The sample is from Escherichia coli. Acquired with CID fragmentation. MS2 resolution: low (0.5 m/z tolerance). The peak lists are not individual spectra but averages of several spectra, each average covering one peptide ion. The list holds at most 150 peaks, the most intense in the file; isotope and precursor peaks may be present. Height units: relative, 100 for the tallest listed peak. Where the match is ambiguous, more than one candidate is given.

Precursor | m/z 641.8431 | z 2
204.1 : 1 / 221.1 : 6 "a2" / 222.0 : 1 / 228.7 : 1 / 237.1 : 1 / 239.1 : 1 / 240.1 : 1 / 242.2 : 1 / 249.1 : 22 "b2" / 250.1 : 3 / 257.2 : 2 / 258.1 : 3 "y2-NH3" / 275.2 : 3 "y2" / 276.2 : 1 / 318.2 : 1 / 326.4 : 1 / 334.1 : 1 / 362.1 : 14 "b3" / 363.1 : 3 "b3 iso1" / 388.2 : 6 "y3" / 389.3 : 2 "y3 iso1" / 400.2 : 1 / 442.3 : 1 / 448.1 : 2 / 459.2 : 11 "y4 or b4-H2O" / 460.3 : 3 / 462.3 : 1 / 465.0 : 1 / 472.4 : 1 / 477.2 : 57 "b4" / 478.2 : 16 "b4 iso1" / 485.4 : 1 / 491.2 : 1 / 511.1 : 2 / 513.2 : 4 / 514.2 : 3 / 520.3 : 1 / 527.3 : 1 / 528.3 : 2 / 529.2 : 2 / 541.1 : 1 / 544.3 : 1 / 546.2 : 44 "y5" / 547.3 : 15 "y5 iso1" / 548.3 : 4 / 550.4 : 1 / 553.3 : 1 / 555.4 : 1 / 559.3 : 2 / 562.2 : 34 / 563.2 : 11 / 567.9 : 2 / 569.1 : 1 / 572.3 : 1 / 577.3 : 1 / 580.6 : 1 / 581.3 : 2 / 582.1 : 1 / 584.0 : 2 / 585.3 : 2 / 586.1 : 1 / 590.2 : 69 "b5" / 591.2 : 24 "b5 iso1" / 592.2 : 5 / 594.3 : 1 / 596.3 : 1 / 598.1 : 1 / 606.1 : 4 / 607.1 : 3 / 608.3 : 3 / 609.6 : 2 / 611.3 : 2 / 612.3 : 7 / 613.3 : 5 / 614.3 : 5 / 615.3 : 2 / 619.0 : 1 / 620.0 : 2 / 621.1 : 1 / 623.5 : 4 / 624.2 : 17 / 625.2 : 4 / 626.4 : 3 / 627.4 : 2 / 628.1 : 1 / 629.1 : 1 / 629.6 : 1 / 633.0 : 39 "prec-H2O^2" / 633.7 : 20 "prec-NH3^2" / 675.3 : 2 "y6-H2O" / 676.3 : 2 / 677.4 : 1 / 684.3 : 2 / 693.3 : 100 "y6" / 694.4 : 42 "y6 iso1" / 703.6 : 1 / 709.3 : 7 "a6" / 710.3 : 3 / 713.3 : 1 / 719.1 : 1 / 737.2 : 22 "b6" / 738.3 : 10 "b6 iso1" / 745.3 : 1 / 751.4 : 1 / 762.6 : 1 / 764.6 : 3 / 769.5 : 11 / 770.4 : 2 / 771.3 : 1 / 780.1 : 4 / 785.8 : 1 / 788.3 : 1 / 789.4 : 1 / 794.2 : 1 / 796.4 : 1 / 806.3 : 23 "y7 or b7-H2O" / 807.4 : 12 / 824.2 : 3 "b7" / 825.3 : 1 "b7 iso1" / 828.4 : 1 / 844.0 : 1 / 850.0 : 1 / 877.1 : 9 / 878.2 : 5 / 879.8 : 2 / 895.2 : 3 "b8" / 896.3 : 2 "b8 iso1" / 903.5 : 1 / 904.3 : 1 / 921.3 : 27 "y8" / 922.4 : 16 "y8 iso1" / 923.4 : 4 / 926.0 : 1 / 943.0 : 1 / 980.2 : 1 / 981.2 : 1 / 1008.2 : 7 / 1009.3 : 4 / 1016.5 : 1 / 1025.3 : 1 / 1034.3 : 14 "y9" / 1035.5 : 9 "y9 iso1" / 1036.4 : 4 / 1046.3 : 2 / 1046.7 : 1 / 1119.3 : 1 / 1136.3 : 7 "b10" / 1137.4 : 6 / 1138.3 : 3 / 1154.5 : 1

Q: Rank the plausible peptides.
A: Q[Gln->pyro-Glu]HLDIFSALQK
Reliability: confident, 99%